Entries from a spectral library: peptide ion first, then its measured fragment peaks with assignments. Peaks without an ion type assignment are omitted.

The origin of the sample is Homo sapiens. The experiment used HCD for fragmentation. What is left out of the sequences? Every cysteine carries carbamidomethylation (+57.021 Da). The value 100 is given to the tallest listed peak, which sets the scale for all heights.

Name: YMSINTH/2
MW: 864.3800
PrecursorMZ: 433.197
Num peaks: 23
110.072 29 immonium H
136.076 100 immonium Y
156.077 66 y1
173.129 11 internal-SI-CO
188.103 2 internal-NT-CO
201.124 7 internal-SI
216.098 10 internal-NT
239.114 13 y2-H2O
257.125 28 y2
267.116 75 a2
295.111 8 b2
315.166 7 internal-SIN
353.156 8 y3-H2O
354.139 8 y3-NH3
364.131 2 b3-H2O
371.167 30 y3
416.214 5 internal-SINT
484.253 6 y4
495.224 2 b4
553.275 9 y5-H2O
571.284 68 y5
684.311 9 y6-H2O
702.324 15 y6
Conf.: almost certain

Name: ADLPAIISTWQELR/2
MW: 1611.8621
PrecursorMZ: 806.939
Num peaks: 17
159.092 6 immonium W
175.119 10 y1
282.181 43 internal-LPA
288.204 11 y2
300.156 7 b3
395.263 7 internal-LPAI
450.233 6 b5-H2O
468.246 25 b5
657.364 21 y11^2+
731.383 8 y5
832.434 10 y6
919.464 82 y7
1032.546 100 y8
1145.628 19 y9
1146.629 22 y9 13C
1216.670 18 y10
1313.710 37 y11
Conf.: almost certain

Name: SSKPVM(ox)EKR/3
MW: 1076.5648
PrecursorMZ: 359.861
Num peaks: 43
102.055 10 immonium E
147.076 25 a2
169.133 26 internal-PV-CO
175.071 13 b2
175.118 18 y1
197.128 11 internal-PV
198.123 7 internal-SK-H2O
207.627 4 y3-H2O^2+
216.134 19 internal-SK
258.150 4 y4-CH4SO^2+
285.155 3 b3-H2O
290.149 5 y4^2+
301.841 3 y7^3+
303.214 20 y2
307.685 2 y5-CH4SO^2+
330.851 7 y8^3+
338.529 37 precursor-CH4SO^3+
339.684 5 y5^2+
344.161 3 internal-PVM(ox)
353.857 5 precursor-H2O^3+
354.187 4 precursor-NH3^3+
356.211 40 y6-CH4SO^2+
379.205 5 y6-H2O^2+
388.210 100 y6^2+
400.218 2 b4
414.245 2 y3-H2O
420.258 13 y7-CH4SO^2+
432.257 18 y3
443.250 2 y7-H2O^2+
443.746 3 y7-NH3^2+
452.258 28 y7^2+
463.775 5 y8-CH4SO^2+
471.294 2 a5
495.774 13 y8^2+
499.286 5 b5
515.294 27 y4-CH4SO
561.280 2 y4-H2O
579.291 21 y4
601.302 3 internal-PVM(ox)EK
614.361 11 y5-CH4SO
678.359 12 y5
711.414 29 y6-CH4SO
775.413 29 y6
Conf.: almost certain